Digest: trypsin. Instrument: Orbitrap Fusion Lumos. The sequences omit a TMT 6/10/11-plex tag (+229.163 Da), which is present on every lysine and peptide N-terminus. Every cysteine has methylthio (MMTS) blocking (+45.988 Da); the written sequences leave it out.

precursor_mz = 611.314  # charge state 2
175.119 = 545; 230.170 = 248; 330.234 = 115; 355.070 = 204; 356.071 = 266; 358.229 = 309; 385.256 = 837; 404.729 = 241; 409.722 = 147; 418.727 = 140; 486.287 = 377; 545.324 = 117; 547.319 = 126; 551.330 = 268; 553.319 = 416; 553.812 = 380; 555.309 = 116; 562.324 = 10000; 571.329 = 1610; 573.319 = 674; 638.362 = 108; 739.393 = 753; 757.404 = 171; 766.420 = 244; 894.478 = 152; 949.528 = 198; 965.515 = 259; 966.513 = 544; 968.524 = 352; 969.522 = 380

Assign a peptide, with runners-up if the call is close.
{"QQSPS(+79.97)PIR": "98%"}

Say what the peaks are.
y1+: 175.119
tag ion: 230.170
a1+: 330.234
b1+: 358.229
y3+: 385.256
b2+: 486.287
a3+: 545.324
y5-H3PO4+: 551.330
b3-H2O+: 555.309
p-H3PO4++: 562.324
b3+: 573.319
y6-H3PO4+: 638.362
b5-H3PO4+: 739.393
y7-H3PO4+: 766.420
b7-H3PO4+: 949.528

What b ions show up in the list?
b1, b2 and b3.

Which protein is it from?
Titin (Ttn, A2ASS6), residues 279 to 286.